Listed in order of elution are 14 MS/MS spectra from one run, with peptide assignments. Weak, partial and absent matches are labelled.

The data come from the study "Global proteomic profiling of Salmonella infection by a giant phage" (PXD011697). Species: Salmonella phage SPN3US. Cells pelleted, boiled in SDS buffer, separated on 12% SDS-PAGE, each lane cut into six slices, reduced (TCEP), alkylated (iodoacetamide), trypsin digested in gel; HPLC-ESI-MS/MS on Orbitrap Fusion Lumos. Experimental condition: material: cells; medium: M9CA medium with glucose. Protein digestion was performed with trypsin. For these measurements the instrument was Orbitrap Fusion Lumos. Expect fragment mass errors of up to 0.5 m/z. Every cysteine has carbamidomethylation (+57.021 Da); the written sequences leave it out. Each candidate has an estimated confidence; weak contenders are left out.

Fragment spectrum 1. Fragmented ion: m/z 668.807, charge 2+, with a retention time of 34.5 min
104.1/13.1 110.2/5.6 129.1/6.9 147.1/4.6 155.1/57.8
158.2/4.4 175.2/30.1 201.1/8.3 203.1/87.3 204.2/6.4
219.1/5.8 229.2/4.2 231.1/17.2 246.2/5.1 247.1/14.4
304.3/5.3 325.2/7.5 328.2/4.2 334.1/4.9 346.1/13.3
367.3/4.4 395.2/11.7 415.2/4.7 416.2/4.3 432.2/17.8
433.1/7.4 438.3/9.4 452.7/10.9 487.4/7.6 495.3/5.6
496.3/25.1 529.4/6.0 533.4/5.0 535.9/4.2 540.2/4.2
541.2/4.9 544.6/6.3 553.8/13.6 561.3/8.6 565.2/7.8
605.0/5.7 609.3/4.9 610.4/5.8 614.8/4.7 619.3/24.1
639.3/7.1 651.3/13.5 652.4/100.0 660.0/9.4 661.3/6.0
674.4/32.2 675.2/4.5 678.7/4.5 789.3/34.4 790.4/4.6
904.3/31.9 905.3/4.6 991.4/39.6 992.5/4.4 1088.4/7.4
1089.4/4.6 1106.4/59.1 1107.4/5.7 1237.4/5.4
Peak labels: 104.1 imm(M), 175.2 y1, 203.1 a2, 231.1 b2, 328.2 b3-H2O, 346.1 b3, 395.2 y6++, 432.2 y3, 433.1 b4, 452.7 y7++, 496.3 y8++, 553.8 y9++, 561.3 y4, 619.3 y10++, 660.0 precursor-H2O++, 674.4 y5, 675.2 y5 iso1, 789.3 y6, 790.4 y6 iso1, 904.3 y7, 905.3 b8, 991.4 y8, 992.5 y8 iso1, 1088.4 y9-H2O, 1106.4 y9, 1107.4 y9 iso1, 1237.4 y10
Call: VMDSN[Deamidated]DLEKER (near certain)
Chemical formula: C53H89N15O23S | Calculated monoisotopic mass: 1335.5976 Da | Observed mass: 1335.599 Da

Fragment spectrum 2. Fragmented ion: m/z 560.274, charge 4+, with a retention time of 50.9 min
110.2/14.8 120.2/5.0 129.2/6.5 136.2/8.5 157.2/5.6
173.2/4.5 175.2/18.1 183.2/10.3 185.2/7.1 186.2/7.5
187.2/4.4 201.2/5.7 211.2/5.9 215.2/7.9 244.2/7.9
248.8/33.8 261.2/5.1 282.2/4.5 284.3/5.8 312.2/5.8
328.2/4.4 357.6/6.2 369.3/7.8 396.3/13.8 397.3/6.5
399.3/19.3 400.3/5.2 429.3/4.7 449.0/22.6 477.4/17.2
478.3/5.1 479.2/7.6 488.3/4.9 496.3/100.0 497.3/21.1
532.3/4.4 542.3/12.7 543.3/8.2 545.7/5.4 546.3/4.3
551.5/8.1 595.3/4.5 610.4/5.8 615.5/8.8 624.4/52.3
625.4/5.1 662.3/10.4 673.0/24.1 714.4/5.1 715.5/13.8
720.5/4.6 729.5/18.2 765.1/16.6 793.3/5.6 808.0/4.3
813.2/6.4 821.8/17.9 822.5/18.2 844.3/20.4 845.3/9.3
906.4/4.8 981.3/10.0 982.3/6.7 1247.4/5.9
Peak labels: 110.2 imm(H), 136.2 imm(Y), 175.2 y1, 248.8 y4++, 312.2 y2, 399.3 y3, 400.3 y3 iso1, 449.0 b10+++, 479.2 y4-NH3, 496.3 y4, 497.3 y4 iso1, 595.3 y5, 615.5 b9-H2O++, 624.4 b9++, 673.0 b10++, 720.5 b11-H2O++, 729.5 b11++ or b5, 765.1 b12++, 821.8 b13++, 844.3 b6, 845.3 b6 iso1, 981.3 b7, 982.3 b7 iso1, 1247.4 b9
Call: FRDYFDHHEPIANVPSHR selected as M+1 (near certain)
Chemical formula: C101H141N31O28 | Calculated monoisotopic mass: 2236.0562 Da | Observed mass: 2237.067 Da (M+1 peak)

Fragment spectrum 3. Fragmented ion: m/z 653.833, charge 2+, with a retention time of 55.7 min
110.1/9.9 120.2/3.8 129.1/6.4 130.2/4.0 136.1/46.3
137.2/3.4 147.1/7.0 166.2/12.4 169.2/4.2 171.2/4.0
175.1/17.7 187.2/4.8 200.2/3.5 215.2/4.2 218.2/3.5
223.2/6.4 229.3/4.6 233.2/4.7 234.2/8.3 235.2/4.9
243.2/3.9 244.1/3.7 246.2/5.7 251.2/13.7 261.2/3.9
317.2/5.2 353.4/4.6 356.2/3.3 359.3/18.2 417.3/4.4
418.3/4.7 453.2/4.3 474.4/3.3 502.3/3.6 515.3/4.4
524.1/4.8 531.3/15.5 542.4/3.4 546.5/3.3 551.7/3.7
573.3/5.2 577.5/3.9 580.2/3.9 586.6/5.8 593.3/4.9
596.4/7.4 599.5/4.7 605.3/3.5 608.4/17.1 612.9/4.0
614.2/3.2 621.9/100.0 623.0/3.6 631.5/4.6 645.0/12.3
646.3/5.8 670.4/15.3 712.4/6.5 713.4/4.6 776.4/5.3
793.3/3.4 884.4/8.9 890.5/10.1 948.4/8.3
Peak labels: 175.1 y1, 233.2 a2, 243.2 b2-H2O, 246.2 y2, 261.2 b2, 359.3 y3, 417.3 b3, 474.4 y4, 531.3 y5, 645.0 precursor-H2O++, 646.3 y6, 776.4 b6, 793.3 y7, 890.5 y8, 948.4 b8
Call: M[Oxidation]LRPFN[Deamidated]GDIAR (near certain)
Chemical formula: C56H91N17O17S | Calculated monoisotopic mass: 1305.6500 Da | Observed mass: 1305.651 Da

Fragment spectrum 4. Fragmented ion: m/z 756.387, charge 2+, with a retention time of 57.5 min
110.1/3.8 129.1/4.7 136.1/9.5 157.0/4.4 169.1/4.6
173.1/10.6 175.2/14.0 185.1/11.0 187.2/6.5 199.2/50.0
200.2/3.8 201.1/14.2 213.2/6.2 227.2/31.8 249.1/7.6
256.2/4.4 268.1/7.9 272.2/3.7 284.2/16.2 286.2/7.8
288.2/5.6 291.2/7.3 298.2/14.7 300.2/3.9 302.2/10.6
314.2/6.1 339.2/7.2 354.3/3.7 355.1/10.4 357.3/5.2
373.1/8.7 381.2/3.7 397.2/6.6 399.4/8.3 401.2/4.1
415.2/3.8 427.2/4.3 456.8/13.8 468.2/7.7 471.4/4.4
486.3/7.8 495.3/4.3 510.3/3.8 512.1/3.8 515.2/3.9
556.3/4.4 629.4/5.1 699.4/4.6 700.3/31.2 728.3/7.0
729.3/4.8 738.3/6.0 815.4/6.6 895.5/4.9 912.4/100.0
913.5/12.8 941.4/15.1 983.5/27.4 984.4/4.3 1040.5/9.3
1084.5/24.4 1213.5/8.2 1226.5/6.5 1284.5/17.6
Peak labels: 110.1 imm(H), 157.0 y1-H2O, 173.1 b2, 175.2 y1, 268.1 b3-H2O, 286.2 b3, 288.2 y2, 401.2 y3-H2O, 471.4 y8++, 556.3 y4, 699.4 y5, 941.4 y8, 1040.5 y9, 1226.5 y11
Call: ATLGEVGNAE[Methyl]HMLR (toss-up)
Observed mass: 1510.759 Da

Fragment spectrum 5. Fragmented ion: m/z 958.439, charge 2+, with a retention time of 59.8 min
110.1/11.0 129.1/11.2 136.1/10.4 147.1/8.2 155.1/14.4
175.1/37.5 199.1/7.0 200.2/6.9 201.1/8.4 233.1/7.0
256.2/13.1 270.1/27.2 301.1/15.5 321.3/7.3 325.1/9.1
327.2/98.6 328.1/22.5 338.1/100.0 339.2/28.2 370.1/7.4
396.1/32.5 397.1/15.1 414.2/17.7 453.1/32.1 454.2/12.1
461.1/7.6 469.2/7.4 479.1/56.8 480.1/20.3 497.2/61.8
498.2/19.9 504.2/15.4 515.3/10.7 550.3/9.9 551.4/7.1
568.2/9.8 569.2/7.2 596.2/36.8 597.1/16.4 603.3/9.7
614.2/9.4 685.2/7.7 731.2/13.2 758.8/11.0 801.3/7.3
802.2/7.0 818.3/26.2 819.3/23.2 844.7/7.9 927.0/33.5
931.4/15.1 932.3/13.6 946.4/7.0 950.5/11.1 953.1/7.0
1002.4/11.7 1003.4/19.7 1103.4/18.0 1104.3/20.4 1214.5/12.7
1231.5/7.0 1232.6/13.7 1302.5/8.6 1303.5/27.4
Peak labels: 136.1 imm(Y), 155.1 b2, 175.1 y1, 270.1 b3, 321.3 y2-NH3, 327.2 b4, 338.1 y2, 396.1 b5-H2O, 414.2 b5, 453.1 y3, 454.2 y3 iso1, 497.2 b6-H2O, 498.2 b6-H2O iso1, 515.3 b6, 550.3 y4-H2O, 568.2 y4, 596.2 b7-H2O, 597.1 b7-H2O iso1, 614.2 b7, 685.2 b8, 731.2 y5, 801.3 y6-NH3, 818.3 y6, 931.4 y7, 1002.4 y8, 1103.4 y9, 1214.5 y10-NH3, 1231.5 y10, 1302.5 y11
Call: [Delta:H(2)C(2)]-AGDGSTVAQTALSYDDYR (very likely)
Calculated monoisotopic mass: 1914.8595 Da | Observed mass: 1914.863 Da

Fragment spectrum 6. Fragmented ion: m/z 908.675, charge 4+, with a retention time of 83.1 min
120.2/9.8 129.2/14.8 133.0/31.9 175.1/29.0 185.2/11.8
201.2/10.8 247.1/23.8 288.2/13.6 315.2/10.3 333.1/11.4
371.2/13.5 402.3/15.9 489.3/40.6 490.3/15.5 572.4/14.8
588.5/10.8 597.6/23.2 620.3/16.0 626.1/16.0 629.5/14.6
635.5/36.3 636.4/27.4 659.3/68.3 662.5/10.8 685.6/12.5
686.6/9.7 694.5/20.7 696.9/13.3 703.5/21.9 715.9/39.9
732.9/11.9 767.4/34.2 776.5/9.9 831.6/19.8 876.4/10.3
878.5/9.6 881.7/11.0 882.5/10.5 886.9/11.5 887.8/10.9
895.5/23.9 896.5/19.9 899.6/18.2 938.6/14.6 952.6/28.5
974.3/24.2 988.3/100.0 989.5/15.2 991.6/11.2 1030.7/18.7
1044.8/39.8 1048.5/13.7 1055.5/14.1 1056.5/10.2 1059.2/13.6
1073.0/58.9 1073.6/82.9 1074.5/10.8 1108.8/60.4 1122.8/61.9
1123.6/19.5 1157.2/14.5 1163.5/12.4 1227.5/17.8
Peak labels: 120.2 imm(F), 175.1 y1, 288.2 y2, 371.2 b3, 402.3 y3, 489.3 y4, 490.3 y4 iso1, 635.5 b15+++, 636.4 y5, 659.3 b16+++, 694.5 y11++, 715.9 b18+++, 732.9 b11++, 767.4 y6, 776.5 b6, 895.5 y7, 952.6 b15++ or y24+++, 988.3 b16++, 1044.8 b17++ or y26+++, 1048.5 b26+++, 1055.5 y8, 1056.5 y8 iso1, 1073.0 b18++, 1122.8 b19++, 1227.5 y10
Call: VRDEFETFFHRPQTLALGVCN[Deamidated]GCQMM[Oxidation]SNLR selected as M+1 (likely); VRDEFETFFHRPQTLALGVCNGCQ[Deamidated]MM[Oxidation]SNLR selected as M+1 (long shot)
Observed mass: 3630.671 Da (M+1 peak)

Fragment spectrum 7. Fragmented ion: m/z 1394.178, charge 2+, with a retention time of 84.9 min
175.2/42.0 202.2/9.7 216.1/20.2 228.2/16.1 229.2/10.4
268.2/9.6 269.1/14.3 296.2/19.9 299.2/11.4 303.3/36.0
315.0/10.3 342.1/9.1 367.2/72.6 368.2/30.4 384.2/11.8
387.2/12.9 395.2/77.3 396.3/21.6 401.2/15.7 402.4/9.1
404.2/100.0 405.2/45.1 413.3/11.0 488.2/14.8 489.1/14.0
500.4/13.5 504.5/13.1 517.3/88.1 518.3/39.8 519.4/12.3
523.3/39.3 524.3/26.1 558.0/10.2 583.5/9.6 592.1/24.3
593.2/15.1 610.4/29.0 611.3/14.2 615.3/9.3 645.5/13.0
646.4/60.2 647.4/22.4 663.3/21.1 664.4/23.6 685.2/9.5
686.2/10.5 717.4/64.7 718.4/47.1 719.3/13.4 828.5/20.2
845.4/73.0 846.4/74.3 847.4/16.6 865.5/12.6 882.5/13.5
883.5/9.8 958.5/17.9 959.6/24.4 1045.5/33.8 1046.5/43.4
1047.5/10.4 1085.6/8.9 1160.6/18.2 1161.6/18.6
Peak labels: 175.2 y1, 268.2 a3, 296.2 b3, 303.3 y2, 387.2 y3-NH3, 395.2 b4, 396.3 b4 iso1, 404.2 y3, 517.3 y4, 518.3 y4 iso1, 523.3 b5, 610.4 b6, 611.3 b6 iso1, 646.4 y5, 647.4 y5 iso1, 663.3 b7-H2O, 664.4 b7-NH3, 717.4 y6, 845.4 y7, 846.4 y15++, 865.5 b9-NH3, 882.5 b9, 883.5 b9 iso1, 958.5 y8, 1045.5 y9, 1160.6 y10
Call: [Glu->pyro-Glu]-ELAVQSANSTNSQSDLDSIQAEITQR (likely)
Observed mass: 2786.341 Da

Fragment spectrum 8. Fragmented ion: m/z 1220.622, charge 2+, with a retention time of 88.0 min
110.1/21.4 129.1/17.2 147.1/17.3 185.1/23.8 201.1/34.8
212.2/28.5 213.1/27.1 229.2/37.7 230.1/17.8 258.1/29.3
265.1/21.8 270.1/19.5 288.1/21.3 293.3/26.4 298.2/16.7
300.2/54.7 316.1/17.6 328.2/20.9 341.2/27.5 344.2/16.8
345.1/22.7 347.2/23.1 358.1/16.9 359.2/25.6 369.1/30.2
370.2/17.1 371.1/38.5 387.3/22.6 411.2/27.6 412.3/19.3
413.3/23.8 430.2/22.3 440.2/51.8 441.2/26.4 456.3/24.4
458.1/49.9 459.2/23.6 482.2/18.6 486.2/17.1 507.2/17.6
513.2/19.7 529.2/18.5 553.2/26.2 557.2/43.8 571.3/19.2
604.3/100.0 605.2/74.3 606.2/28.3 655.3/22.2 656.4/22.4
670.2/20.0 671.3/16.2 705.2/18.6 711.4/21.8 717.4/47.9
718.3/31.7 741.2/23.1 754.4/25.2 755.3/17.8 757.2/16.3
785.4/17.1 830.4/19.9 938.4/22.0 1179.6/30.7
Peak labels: 129.1 y1-H2O, 147.1 y1, 201.1 a2, 229.2 b2, 300.2 b3, 347.2 y3, 371.1 b4, 430.2 a5, 440.2 b5-H2O, 458.1 b5, 507.2 y4, 553.2 b6-H2O, 571.3 b6, 604.3 y5, 717.4 y6, 830.4 y7
Call: DIAASISSGSYPTAGMVILPCSIK selected as M+2 (very likely)
Chemical formula: C106H176N26O35S2 | Calculated monoisotopic mass: 2437.2233 Da | Observed mass: 2439.229 Da (M+2 peak)

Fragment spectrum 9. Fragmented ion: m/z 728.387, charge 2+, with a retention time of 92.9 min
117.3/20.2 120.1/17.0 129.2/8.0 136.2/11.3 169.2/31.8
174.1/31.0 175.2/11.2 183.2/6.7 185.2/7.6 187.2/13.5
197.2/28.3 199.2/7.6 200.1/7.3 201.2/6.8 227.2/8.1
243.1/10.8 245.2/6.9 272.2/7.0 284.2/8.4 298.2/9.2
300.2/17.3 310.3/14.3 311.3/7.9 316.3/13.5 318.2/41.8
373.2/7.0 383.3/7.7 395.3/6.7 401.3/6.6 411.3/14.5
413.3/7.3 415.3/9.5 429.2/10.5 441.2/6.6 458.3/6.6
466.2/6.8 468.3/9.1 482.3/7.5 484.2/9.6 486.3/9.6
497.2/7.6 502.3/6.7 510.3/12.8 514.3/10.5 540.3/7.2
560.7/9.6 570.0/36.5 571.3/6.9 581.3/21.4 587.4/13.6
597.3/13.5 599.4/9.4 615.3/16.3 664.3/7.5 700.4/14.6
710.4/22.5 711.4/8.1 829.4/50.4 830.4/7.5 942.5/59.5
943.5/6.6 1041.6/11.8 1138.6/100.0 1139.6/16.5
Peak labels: 120.1 imm(F), 245.2 y2-NH3, 300.2 b2-H2O, 318.2 b2, 415.3 b3, 486.3 a4, 497.2 b4-NH3, 510.3 y4, 514.3 b4, 570.0 y10++, 581.3 y5, 599.4 a5, 700.4 a6, 710.4 b6-H2O or y6-H2O, 829.4 y7, 830.4 y7 iso1, 942.5 y8, 943.5 y8 iso1, 1041.6 y9, 1138.6 y10, 1139.6 y10 iso1
Call: VW[Dioxidation]PVLTFAFTSR (very likely)
Chemical formula: C70H102N16O18 | Calculated monoisotopic mass: 1454.7558 Da | Observed mass: 1454.759 Da

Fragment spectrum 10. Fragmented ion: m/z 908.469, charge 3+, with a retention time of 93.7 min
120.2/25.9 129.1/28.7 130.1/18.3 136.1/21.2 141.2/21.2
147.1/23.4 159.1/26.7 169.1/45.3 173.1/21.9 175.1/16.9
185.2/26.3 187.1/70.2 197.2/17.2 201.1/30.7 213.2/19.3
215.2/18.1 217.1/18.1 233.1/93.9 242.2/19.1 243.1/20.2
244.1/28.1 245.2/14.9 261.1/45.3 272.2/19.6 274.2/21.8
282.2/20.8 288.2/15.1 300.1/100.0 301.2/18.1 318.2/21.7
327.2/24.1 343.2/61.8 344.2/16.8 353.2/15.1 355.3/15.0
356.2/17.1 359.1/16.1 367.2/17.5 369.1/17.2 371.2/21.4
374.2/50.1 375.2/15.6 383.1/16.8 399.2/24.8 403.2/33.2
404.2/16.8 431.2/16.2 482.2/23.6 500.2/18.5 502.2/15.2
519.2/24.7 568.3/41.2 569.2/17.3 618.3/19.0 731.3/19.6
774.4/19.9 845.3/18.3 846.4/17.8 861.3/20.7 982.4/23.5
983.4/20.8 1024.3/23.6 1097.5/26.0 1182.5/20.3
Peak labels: 129.1 y1-H2O, 136.1 imm(Y), 147.1 y1, 159.1 a2, 169.1 b2-H2O, 187.1 b2, 272.2 a3, 282.2 b3-H2O, 300.1 b3, 343.2 y3, 371.2 a4, 399.2 b4, 482.2 b5-H2O, 500.2 b5, 568.3 y5, 569.2 y5 iso1, 731.3 y6, 846.4 y7, 1097.5 y9
Call: GELVTVSETLQQILDNHN[Deamidated]YPQPVK (toss-up); GELVTVSETLQQILDN[Deamidated]HNYPQPVK (long shot)
Observed mass: 2722.385 Da

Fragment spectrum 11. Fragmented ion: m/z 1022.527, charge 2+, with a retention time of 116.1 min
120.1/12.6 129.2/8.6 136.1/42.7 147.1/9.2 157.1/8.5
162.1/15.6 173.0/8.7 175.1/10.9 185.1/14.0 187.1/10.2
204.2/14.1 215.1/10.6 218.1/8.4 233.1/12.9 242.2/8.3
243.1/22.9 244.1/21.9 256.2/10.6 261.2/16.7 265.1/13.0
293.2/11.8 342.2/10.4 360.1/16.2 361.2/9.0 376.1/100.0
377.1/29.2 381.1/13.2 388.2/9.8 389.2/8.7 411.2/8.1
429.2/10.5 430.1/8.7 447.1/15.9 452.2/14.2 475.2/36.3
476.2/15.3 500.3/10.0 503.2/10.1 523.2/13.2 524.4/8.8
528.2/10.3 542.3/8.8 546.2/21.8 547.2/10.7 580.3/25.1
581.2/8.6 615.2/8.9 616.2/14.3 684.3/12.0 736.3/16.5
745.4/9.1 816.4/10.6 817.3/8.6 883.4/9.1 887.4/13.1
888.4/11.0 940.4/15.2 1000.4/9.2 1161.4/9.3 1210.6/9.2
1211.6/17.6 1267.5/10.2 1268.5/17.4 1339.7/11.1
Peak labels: 120.1 imm(F), 147.1 y1, 162.1 a1, 187.1 y2-NH3, 204.2 y2, 233.1 a2, 243.1 b2-H2O, 261.2 b2, 376.1 b3, 377.1 b3 iso1, 388.2 y4, 447.1 a4, 475.2 b4, 476.2 b4 iso1, 503.2 y5, 528.2 b5-H2O, 546.2 b5, 547.2 b5 iso1, 616.2 y6, 745.4 y7, 816.4 y8, 887.4 y9, 1000.4 y10, 1210.6 y12 or b12-H2O, 1267.5 y13
Call: [Acetyl]-FADVACAGPLLAAELDALGK (very likely)
Chemical formula: C91H146N22O29S | Calculated monoisotopic mass: 2043.0347 Da | Observed mass: 2043.039 Da

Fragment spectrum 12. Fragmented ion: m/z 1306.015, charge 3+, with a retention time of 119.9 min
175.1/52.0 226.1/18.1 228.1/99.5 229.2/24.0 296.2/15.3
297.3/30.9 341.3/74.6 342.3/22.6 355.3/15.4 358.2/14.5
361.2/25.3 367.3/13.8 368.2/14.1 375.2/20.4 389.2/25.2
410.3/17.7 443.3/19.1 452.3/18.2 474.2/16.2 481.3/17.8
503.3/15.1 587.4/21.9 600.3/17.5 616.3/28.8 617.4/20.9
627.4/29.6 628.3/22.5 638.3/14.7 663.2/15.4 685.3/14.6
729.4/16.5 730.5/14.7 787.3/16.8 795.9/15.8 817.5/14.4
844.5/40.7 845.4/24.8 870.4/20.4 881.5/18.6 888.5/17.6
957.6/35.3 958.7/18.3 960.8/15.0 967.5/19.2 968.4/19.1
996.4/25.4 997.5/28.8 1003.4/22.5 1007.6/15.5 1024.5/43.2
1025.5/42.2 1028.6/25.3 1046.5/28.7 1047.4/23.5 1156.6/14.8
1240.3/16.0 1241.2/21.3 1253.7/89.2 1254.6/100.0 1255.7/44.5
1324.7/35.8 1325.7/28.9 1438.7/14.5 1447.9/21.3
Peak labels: 175.1 y1, 228.1 b2, 341.3 b3, 361.2 y3, 474.2 y4, 587.4 y5, 616.3 b5, 627.4 y13++, 729.4 b6, 787.3 y7, 844.5 y8, 845.4 y8 iso1, 870.4 b8-NH3, 957.6 y9, 958.7 y9 iso1, 967.5 y19++, 1024.5 b9, 1028.6 y10, 1156.6 y12, 1240.3 b22++, 1253.7 y13, 1254.6 y24-H2O++, 1324.7 y14, 1325.7 y14 iso1
Call: LNLFQLSAHPGIVQEGYDETDEIAPGAALGSLLLSVR with a sodium ion in place of a proton (+21.982 Da); the site is not settled (very likely)
Observed mass: 3915.023 Da

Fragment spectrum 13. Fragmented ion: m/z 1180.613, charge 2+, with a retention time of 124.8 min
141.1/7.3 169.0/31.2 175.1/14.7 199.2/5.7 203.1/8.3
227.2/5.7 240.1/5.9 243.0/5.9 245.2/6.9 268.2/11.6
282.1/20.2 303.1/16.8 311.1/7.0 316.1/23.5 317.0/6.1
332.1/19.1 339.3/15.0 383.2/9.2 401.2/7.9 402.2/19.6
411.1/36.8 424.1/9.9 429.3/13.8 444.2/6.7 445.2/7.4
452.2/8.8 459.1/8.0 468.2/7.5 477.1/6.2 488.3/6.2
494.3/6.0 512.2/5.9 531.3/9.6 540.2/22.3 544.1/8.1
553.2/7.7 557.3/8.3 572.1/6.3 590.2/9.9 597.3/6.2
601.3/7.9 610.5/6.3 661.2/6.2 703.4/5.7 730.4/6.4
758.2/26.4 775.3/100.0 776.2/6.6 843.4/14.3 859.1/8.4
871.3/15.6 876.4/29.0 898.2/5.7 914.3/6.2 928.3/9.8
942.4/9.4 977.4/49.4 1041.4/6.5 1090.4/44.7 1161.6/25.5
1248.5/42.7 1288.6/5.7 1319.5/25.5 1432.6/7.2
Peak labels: 175.1 y1, 240.1 a3, 268.2 b3, 303.1 y2, 311.1 a4, 339.3 b4, 402.2 y3, 424.1 a5, 452.2 b5, 531.3 y4, 553.2 a6, 661.2 y5-NH3, 758.2 y6-NH3, 775.3 y6, 776.2 y6 iso1, 876.4 y7, 928.3 b8, 977.4 y8, 1041.4 b9, 1090.4 y9, 1161.6 y10, 1248.5 y11, 1319.5 y12, 1432.6 y13
Call: GIPALEEW[Dioxidation]LASALTTPFEVQR (very likely)
Chemical formula: C107H166N26O34 | Calculated monoisotopic mass: 2359.2060 Da | Observed mass: 2359.211 Da

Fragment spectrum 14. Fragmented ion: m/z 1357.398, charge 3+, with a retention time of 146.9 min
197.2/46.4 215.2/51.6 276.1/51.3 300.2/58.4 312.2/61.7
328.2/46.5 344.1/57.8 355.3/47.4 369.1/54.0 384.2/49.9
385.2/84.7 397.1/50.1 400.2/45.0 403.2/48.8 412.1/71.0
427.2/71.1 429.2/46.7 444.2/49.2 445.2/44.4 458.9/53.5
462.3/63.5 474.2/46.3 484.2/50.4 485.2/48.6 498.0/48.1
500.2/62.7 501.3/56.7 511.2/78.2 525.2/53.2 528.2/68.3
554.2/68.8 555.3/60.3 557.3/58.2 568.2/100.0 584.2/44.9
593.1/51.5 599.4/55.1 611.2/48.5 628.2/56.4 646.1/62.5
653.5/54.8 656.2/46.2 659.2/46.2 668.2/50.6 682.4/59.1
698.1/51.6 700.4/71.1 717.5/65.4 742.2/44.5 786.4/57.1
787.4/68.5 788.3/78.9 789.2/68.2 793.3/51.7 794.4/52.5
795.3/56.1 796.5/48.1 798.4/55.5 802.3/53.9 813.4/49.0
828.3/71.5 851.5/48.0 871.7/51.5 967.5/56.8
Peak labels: 276.1 y2, 344.1 b3, 462.3 y3, 528.2 b5, 717.5 y6, 788.3 y7, 967.5 b10
Call: QQSLAGLLGVTLAPVFTTAQTVVIGTPEQMAASAAALWEK selected as M+1 (toss-up)
Observed mass: 4069.172 Da (M+1 peak)